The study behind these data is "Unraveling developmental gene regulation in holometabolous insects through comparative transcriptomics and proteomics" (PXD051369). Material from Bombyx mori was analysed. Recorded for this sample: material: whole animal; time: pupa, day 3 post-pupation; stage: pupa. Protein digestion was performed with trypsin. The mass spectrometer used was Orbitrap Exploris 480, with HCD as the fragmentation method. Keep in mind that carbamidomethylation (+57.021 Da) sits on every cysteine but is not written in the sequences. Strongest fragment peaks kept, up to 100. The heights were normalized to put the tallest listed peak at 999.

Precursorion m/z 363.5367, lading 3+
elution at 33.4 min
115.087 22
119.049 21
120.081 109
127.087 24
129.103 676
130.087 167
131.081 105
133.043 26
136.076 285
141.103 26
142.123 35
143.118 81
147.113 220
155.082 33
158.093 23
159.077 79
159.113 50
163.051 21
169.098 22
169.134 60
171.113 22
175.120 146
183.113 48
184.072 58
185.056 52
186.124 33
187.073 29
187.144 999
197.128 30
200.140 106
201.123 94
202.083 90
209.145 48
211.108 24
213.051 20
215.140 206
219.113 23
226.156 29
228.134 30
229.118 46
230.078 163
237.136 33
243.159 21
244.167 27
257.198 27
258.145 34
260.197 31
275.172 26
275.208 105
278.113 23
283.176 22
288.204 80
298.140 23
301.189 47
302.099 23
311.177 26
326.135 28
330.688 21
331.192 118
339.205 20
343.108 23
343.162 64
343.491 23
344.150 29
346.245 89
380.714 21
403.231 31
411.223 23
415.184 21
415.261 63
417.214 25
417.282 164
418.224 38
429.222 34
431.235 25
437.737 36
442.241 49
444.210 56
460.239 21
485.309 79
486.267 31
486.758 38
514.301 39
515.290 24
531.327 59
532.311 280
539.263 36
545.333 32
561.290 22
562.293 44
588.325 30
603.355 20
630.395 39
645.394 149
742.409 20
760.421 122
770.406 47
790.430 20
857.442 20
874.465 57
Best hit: TLNDLDAAKK
Est. probability: 99%
Other possibilities: none
Formula: C46H81N13O17 | Calculated monoisotopic mass: 1087.5873 Da | Precursor error: +0.9 ppm | Intensity explained: 61% | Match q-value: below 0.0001 | Residues whose order the peaks leave open: T1-L2
Ions assigned: y1+ at 147.113, y2+ at 275.208, y3+ at 346.245, y4+ at 417.282, y4++ at 209.145, y5+ at 532.311, y6+ at 645.394, y7+ at 760.421, y7++ at 380.714, y8+ at 874.465, y8++ at 437.737, b2+ at 215.140, b4+ at 444.210, y1-H2O+ at 129.103, y1-NH3+ at 130.087, y2-H2O+ at 257.198, y5-H2O+ at 514.301, y5-NH3++ at 258.145, y7-H2O+ at 742.409, y8-NH3+ at 857.442, y8-NH3++ at 429.222, b2-H2O+ at 197.128, a2+ at 187.144, a3+ at 301.189, DA-CO internal at 159.077, DA internal at 187.073, AK internal at 200.140, DL-CO internal at 201.123, ND-CO internal at 202.083, LN internal at 228.134, DL internal at 229.118, ND internal at 230.078, LND internal at 343.162, DLDA internal at 415.184